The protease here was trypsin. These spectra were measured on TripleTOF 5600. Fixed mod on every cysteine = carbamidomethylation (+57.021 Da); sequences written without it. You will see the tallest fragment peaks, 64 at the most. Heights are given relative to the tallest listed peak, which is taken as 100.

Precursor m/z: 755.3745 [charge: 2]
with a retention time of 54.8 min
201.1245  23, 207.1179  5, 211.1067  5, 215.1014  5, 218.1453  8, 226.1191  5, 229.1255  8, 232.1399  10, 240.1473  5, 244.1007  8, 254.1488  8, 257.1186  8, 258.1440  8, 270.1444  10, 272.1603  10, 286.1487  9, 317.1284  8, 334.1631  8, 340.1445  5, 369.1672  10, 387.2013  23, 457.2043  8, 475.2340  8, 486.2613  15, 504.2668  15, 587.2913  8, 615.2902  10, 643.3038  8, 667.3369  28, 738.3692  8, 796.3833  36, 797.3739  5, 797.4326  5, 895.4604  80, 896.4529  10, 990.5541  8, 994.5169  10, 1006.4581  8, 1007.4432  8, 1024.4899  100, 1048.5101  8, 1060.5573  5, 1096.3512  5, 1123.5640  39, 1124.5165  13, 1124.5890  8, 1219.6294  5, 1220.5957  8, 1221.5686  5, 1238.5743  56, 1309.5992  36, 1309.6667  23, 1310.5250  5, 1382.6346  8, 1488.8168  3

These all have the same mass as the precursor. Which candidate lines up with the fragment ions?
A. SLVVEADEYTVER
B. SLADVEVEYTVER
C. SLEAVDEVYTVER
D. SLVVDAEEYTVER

Choice B, SLADVEVEYTVER.

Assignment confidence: very high, 99%
Peaks accounted for: 201.1245 -> b(2) | 215.1014 -> DV internal | 254.1488 -> b(3)-H2O | 272.1603 -> b(3) | 286.1487 -> y(2)-H2O | 486.2613 -> b(5) | 615.2902 -> b(6) | 667.3369 -> y(5) | 796.3833 -> y(6) | 895.4604 -> y(7) | 1006.4581 -> b(9) | 1024.4899 -> y(8) | 1123.5640 -> y(9) | 1220.5957 -> y(10)-H2O | 1221.5686 -> y(10)-NH3 | 1238.5743 -> y(10)